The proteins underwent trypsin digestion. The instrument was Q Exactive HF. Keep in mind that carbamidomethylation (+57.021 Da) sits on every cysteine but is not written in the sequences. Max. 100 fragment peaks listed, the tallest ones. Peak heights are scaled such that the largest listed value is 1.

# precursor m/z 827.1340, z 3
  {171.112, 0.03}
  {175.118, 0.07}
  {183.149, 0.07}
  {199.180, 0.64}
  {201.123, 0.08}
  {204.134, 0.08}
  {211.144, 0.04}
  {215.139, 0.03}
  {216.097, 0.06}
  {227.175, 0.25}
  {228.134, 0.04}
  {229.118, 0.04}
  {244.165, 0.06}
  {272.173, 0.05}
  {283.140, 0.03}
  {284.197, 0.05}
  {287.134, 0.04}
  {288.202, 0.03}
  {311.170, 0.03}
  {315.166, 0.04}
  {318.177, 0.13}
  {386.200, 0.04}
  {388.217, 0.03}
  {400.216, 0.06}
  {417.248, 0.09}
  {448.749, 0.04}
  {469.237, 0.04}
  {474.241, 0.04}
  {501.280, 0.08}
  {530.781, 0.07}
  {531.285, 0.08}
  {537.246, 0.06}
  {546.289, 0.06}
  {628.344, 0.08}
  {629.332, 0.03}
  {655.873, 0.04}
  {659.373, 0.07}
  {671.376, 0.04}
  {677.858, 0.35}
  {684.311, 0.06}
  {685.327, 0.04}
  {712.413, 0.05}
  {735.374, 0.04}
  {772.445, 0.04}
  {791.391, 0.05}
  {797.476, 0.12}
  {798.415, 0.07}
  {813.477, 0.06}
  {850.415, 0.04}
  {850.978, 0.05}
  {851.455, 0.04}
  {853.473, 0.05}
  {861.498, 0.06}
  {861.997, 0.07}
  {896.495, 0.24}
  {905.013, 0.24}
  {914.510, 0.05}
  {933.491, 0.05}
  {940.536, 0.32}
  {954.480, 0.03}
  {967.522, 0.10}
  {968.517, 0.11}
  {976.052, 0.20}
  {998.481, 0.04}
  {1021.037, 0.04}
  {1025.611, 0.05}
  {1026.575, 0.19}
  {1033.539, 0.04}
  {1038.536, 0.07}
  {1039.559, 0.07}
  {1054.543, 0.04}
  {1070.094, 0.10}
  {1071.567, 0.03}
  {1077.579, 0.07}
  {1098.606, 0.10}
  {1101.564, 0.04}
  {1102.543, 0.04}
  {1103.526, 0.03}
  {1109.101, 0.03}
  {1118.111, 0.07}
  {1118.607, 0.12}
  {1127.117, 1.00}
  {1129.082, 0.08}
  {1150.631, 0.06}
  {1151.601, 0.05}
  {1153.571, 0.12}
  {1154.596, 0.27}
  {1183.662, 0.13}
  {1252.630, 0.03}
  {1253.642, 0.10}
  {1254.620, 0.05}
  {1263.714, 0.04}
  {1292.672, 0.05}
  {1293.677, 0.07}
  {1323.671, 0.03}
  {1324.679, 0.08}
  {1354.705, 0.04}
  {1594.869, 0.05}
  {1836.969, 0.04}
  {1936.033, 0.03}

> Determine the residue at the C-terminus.
Lysine [K].

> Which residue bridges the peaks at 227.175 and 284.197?
The gap equals 57.022 and corresponds to glycine (G), which has a residue mass of 57.021.

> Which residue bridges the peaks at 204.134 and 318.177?
The two peaks differ by 114.043; this matches asparagine (N), residue mass 114.043.

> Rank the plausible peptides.
ILGGSTAASQGLLRPGEVILEVNGK - almost certain

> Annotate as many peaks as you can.
  171.11 int(LG)
  199.18 a2
  201.12 int(EV-CO)
  204.13 y2
  216.10 int(SQ)
  227.18 b2
  228.13 int(LGG)
  229.12 int(EV)
  284.20 b3
  287.13 int(ASQ)
  315.17 int(LGGS)
  318.18 y3
  386.20 int(SQGL)
  400.22 y4-NH3
  417.25 y4
  546.29 y5
  655.87 y12++
  659.37 y6
  671.38 b8
  712.41 y13++
  772.45 y7
  797.48 y15++
  861.50 y16++
  862.00 y16++ iso1
  896.50 y17-NH3++
  905.01 y17++
  940.54 y18++
  976.05 y19++
  1026.58 y20++
  1070.09 y21++
  1098.61 y22++
  1118.11 y23-H2O++
  1118.61 y23-NH3++
  1127.12 y23++
  1183.66 y24++